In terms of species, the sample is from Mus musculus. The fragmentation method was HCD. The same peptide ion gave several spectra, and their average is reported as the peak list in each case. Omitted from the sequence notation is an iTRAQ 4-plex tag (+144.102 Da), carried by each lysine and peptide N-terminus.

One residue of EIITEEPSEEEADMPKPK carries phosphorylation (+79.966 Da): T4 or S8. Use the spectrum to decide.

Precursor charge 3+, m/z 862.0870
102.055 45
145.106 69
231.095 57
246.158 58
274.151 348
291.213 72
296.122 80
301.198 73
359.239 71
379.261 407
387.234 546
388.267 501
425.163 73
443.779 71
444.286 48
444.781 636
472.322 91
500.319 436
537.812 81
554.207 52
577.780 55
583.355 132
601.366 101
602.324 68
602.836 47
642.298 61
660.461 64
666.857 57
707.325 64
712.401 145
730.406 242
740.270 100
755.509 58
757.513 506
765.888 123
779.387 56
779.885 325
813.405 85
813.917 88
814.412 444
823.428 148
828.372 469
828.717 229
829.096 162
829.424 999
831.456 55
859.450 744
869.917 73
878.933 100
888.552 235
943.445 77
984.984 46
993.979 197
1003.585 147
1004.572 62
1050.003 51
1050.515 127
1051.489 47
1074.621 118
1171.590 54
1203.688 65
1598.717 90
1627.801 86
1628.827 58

Take b(4)+ at 601.366, b(5)+ at 730.406 and b(6)+ at 859.450: this evidence fits S8 and not T4. Localized to S8: EIITEEPS[Phospho]EEEADMPKPK.

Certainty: 0.99
Fragment assignments: {"102.055": "immonium E", "145.106": "whole tag", "231.095": "internal TE", "246.158": "a(1)+", "274.151": "b(1)+", "291.213": "y(1)+", "359.239": "a(2)+", "379.261": "y(4)++", "387.234": "b(2)+", "388.267": "y(2)+", "444.781": "y(5)++", "472.322": "a(3)+", "500.319": "b(3)+", "537.812": "y(7)++", "583.355": "b(4)-H2O+", "601.366": "b(4)+", "660.461": "y(3)+", "666.857": "y(9)++", "712.401": "b(5)-H2O+", "730.406": "b(5)+", "757.513": "y(4)+", "765.888": "y(11)-H3PO4++", "814.412": "y(12)-H3PO4++", "829.424": "p-H3PO4+++", "831.456": "a(6)+", "859.450": "b(6)+", "878.933": "y(13)-H3PO4++", "888.552": "y(5)+", "943.445": "y(14)-H3PO4++", "993.979": "y(15)-H3PO4++", "1003.585": "y(6)+", "1004.572": "y(6)+ iso1", "1050.003": "b(16)-H3PO4++", "1050.515": "y(16)-H3PO4++", "1074.621": "y(7)+", "1598.717": "b(13)-H3PO4+", "1627.801": "y(12)-H3PO4+", "1628.827": "y(12)-H3PO4+ iso1"}